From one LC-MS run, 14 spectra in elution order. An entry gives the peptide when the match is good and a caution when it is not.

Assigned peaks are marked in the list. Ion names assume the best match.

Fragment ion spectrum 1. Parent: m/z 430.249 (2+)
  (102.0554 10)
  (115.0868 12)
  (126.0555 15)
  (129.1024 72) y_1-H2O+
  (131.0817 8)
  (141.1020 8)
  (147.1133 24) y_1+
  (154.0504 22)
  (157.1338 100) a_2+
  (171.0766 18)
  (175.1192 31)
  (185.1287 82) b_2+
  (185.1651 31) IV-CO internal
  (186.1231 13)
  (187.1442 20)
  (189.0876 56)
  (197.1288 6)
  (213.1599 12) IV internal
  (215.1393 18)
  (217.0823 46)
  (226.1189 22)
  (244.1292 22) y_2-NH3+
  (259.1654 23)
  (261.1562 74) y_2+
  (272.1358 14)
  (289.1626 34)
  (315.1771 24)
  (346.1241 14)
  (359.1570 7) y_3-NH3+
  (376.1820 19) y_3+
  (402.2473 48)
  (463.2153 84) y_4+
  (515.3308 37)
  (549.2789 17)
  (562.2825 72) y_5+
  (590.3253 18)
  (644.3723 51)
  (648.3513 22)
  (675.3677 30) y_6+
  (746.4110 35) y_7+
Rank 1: LAIVSDNK, 0.98
Theoretical neutral mass: 858.4811 Da
Intensity explained: 52%
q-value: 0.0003
Another precursor seems to contribute: SEEILGGR, 2+, precursor 430.73. Ions: y_1+ 175.1192, b_2+ 217.0823, y_3+ 289.1626, b_3+ 346.1241, y_4+ 402.2473, y_5+ 515.3308, y_6+ 644.3723

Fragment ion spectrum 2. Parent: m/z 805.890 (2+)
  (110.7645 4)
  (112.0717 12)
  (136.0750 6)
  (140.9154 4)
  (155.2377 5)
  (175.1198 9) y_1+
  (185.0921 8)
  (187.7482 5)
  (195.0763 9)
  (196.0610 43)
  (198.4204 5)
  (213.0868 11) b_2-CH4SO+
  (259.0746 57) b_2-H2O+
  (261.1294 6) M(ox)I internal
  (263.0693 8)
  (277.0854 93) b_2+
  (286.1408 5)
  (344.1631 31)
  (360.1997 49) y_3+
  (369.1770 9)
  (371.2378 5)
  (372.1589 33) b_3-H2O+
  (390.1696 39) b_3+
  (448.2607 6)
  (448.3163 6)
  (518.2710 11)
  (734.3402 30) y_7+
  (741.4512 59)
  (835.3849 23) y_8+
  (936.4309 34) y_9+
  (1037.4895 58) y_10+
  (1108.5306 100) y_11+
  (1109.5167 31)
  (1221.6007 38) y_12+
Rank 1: EM(ox)IIATTTGTTDANR, 0.99
Theoretical neutral mass: 1609.7618 Da
Intensity explained: 68%
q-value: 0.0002

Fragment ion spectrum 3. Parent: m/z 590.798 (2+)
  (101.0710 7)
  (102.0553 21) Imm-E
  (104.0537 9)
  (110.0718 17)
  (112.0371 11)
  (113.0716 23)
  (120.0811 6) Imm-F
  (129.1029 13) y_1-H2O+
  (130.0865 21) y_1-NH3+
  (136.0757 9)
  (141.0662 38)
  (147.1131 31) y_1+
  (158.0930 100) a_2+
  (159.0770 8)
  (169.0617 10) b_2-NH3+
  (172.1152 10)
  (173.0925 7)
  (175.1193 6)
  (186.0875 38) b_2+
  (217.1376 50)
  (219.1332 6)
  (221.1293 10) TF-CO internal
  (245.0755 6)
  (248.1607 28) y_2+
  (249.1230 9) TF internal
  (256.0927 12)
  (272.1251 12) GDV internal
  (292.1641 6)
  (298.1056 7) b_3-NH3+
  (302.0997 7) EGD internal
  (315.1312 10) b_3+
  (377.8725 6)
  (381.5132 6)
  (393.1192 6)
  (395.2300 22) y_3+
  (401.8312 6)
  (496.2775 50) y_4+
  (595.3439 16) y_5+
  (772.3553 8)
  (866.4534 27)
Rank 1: NAEGDVVTFTK, 0.99
Theoretical neutral mass: 1179.5772 Da
Intensity explained: 59%
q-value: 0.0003

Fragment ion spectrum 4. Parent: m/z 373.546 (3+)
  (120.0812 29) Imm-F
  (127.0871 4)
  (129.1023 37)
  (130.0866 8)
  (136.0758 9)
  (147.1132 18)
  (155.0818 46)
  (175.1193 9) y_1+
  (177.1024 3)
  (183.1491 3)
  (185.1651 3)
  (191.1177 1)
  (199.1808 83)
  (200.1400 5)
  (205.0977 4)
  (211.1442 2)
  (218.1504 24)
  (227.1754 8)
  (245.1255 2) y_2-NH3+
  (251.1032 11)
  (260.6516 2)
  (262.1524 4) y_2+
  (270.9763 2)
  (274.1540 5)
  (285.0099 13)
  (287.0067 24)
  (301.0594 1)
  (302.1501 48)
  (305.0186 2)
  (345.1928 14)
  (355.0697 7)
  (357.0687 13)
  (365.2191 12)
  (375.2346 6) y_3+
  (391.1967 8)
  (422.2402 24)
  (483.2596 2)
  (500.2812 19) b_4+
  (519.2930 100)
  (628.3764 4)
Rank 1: KIEEPFLSR, 0.90
Theoretical neutral mass: 1117.6132 Da
Intensity explained: 11%
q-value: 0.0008

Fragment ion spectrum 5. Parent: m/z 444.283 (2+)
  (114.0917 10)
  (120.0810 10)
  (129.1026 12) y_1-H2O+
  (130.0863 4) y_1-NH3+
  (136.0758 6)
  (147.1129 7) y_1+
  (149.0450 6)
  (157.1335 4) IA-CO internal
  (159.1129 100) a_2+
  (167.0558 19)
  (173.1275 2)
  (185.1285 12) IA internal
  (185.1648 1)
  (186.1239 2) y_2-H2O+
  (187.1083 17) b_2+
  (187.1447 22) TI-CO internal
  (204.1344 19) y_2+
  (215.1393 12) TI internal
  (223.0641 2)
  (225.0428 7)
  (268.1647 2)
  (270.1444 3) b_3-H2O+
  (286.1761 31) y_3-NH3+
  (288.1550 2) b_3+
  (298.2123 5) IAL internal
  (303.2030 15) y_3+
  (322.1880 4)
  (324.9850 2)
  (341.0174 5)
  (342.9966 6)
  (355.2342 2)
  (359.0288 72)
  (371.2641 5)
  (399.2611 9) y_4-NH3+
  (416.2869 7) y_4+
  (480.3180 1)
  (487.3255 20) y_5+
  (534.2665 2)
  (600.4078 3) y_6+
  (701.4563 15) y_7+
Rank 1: SVTIALVGK, 0.99
Theoretical neutral mass: 886.5488 Da
Intensity explained: 66%
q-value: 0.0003

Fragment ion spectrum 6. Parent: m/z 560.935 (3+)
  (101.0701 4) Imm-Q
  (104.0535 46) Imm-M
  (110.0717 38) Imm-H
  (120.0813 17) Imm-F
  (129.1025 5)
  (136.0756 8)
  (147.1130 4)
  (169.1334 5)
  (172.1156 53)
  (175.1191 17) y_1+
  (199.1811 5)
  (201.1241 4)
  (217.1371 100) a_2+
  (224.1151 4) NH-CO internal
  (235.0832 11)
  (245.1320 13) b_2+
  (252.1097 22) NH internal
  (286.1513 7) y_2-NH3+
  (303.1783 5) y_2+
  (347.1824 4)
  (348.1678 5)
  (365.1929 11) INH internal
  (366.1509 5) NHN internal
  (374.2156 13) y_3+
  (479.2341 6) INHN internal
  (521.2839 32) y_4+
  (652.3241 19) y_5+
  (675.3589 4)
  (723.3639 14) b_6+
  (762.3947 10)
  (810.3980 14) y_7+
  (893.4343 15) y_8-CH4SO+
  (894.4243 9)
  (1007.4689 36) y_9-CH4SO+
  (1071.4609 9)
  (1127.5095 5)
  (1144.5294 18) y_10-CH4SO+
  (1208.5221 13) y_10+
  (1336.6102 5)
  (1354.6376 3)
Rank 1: MIINHNM(ox)SAMFAQR as its M+1 isotope, 0.90
Theoretical neutral mass: 1678.7742 Da
Intensity explained: 76%

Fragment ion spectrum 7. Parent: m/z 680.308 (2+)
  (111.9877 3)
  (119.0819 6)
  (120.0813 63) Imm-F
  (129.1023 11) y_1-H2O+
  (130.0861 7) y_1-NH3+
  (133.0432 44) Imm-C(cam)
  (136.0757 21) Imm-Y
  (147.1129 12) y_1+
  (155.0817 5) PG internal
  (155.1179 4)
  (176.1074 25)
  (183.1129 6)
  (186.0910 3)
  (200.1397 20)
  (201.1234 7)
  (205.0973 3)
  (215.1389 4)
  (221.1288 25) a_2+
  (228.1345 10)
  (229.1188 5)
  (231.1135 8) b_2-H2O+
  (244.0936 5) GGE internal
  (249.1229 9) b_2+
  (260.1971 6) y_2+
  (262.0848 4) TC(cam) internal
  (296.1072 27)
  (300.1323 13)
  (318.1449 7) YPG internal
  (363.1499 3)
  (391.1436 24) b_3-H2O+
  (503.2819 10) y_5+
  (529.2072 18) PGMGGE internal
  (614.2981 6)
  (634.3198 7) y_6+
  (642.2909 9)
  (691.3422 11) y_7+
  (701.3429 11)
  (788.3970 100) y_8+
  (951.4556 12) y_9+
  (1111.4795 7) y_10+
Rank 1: FTC(cam)YPGMGGELK, 0.99
Theoretical neutral mass: 1358.5999 Da
Intensity explained: 72%
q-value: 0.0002

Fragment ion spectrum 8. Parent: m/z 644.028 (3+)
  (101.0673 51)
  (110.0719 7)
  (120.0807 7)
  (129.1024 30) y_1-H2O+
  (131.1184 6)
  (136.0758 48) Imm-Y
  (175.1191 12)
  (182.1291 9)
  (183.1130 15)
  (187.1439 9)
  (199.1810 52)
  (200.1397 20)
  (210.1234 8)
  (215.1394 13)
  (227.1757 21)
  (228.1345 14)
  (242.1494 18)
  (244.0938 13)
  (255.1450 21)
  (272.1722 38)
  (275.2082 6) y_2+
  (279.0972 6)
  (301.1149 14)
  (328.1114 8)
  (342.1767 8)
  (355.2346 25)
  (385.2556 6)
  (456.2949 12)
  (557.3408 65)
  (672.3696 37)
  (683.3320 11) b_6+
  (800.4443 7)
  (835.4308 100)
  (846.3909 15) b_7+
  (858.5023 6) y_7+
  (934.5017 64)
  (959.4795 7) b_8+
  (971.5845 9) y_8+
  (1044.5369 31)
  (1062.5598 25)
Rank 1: KINPDDYILELNNIKK, 0.90
Theoretical neutral mass: 1929.0571 Da
Intensity explained: 15%
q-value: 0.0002

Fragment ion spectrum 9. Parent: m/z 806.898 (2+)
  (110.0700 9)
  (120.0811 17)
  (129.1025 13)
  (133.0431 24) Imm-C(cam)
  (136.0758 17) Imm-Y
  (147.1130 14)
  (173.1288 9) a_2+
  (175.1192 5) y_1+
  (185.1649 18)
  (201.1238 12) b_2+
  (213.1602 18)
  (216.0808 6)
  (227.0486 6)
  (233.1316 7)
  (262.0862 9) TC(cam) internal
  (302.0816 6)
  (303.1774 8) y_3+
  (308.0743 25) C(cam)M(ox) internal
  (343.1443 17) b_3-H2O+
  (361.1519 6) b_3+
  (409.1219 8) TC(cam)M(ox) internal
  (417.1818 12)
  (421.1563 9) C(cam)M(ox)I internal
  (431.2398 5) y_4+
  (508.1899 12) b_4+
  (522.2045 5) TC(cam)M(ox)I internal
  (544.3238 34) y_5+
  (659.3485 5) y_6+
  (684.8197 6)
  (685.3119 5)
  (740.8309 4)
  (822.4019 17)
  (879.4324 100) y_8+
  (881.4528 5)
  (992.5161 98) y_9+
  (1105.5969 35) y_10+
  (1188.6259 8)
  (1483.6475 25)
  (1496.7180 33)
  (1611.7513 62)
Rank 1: VTC(cam)M(ox)ILGYDIQAGR, 0.99
Theoretical neutral mass: 1611.7749 Da
Intensity explained: 60%
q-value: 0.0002

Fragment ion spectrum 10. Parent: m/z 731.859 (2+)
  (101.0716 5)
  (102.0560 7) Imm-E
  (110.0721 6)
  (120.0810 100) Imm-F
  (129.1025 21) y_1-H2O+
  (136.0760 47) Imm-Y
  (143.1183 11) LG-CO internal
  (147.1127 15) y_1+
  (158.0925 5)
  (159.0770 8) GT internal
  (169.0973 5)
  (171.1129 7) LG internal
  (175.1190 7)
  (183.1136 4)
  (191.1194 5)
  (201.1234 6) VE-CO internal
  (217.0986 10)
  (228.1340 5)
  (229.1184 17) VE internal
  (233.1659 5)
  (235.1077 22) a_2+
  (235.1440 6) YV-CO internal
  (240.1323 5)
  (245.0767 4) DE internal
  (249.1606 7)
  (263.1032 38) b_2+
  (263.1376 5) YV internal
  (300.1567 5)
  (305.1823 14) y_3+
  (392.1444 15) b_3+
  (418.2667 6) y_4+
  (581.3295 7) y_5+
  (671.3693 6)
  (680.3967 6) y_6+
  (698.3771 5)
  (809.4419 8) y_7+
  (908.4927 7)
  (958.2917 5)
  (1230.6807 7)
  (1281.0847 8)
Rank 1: FDEYVEVYLGTK, 0.99
Theoretical neutral mass: 1461.7028 Da
Intensity explained: 77%
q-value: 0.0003

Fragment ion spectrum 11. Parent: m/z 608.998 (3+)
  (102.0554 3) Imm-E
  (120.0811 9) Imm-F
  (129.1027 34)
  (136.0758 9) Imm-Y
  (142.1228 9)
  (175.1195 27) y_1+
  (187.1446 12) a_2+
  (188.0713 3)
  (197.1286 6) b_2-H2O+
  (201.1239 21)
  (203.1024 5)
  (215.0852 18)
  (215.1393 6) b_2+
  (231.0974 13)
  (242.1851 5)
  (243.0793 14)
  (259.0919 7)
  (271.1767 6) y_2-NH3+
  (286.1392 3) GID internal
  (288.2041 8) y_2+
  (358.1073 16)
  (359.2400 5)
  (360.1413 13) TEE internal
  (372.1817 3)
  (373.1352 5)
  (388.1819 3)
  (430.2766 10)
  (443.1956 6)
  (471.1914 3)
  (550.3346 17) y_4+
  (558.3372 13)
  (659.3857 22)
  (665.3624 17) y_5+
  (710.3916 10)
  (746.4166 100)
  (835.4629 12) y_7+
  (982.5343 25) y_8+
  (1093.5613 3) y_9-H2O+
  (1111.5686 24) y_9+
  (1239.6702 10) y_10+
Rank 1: ITEELKEFGIDYVIR, 0.99
Theoretical neutral mass: 1823.9669 Da
Intensity explained: 39%
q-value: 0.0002

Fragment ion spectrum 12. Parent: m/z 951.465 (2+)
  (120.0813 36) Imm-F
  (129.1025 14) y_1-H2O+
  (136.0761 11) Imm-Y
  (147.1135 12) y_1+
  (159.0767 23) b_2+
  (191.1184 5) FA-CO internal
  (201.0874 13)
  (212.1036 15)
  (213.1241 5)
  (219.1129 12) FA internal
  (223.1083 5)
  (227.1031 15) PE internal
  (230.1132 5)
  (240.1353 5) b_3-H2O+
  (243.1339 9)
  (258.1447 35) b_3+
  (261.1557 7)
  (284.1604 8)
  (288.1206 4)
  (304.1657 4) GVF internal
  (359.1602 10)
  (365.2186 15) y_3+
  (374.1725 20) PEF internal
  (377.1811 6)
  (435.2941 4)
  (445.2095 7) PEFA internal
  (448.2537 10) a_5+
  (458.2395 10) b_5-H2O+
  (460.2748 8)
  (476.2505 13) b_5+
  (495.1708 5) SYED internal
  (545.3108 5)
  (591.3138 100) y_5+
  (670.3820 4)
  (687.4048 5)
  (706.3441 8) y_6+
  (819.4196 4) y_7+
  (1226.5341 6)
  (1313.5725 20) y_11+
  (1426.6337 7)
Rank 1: TGVFAISYEDIDPEFAK, 0.99
Theoretical neutral mass: 1900.9095 Da
Intensity explained: 76%
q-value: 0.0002

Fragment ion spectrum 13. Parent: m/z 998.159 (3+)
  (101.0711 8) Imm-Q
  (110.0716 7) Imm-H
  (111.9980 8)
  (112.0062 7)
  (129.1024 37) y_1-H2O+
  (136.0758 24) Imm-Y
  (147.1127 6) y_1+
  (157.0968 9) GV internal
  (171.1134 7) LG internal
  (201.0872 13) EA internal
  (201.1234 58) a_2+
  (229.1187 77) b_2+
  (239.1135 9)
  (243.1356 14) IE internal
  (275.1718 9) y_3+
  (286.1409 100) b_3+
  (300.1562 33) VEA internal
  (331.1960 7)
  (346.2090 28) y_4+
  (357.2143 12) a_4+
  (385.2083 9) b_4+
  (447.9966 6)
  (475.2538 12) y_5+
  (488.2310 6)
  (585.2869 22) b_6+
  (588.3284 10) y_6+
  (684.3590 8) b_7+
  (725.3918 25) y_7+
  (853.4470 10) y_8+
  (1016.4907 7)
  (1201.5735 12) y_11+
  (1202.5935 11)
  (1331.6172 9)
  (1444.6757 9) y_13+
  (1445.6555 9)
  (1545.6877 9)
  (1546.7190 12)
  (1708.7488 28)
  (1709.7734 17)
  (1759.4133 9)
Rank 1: DLGVEAVIESTGIYTNENAYQHIEAGAK, 0.99
Theoretical neutral mass: 2991.4462 Da
Intensity explained: 78%
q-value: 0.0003

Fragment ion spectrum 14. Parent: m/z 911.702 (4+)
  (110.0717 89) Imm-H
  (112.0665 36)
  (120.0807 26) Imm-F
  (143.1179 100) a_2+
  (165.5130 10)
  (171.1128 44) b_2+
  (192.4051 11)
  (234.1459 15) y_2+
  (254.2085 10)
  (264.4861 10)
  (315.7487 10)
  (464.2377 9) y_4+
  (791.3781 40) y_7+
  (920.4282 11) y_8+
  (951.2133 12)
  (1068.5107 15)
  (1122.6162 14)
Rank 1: GLIDDGIHPPTMYFPLIVHEALM(ox)FEPTETESK, 0.45 / GLIDDGIHPPTM(ox)YFPLIVHEALMFEPTETESK, 0.15

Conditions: The sample: organism: Treponema pedis; material: cell pellet. The proteins underwent trypsin digestion. Instrument for these spectra: Q Exactive.